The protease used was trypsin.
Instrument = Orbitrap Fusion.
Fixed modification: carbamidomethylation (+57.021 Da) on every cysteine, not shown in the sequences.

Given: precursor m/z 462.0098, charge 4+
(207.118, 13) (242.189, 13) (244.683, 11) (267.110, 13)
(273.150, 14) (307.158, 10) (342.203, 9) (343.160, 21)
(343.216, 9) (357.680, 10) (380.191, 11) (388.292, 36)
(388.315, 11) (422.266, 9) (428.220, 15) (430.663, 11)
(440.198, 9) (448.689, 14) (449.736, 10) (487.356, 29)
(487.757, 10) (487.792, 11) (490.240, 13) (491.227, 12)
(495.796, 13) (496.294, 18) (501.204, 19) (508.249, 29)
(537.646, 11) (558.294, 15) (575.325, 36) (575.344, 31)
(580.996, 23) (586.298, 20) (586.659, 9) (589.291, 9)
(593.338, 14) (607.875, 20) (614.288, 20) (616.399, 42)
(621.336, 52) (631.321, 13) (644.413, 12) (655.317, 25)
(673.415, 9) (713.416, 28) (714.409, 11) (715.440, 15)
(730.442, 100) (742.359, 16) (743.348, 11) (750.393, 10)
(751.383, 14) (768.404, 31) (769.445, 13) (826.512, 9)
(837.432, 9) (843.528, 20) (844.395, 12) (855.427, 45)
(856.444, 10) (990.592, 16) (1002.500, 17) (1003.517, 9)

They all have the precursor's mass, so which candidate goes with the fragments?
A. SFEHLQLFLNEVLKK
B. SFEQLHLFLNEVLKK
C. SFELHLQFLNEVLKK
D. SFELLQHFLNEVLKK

SFEHLQLFLNEVLKK, option A. Counting the matched b and y ions gives 17 for A, 15 for B, 15 for C and 14 for D.

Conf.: confident, 99%
Ions assigned: {"y3": 388.29, "y4": 487.36, "y5": 616.40, "y6": 730.44, "y7": 843.53, "y7++": 422.27, "y8": 990.59, "y8++": 495.80, "y13+++": 537.65, "y14+++": 586.66, "b4": 501.20, "b5": 614.29, "b6": 742.36, "b7": 855.43, "b7++": 428.22, "b8": 1002.50, "b9++": 558.29, "y6-NH3": 713.42, "b7-H2O": 837.43, "a5": 586.30, "int. NEV": 343.16, "int. EHL": 380.19, "int. EHLQ": 508.25}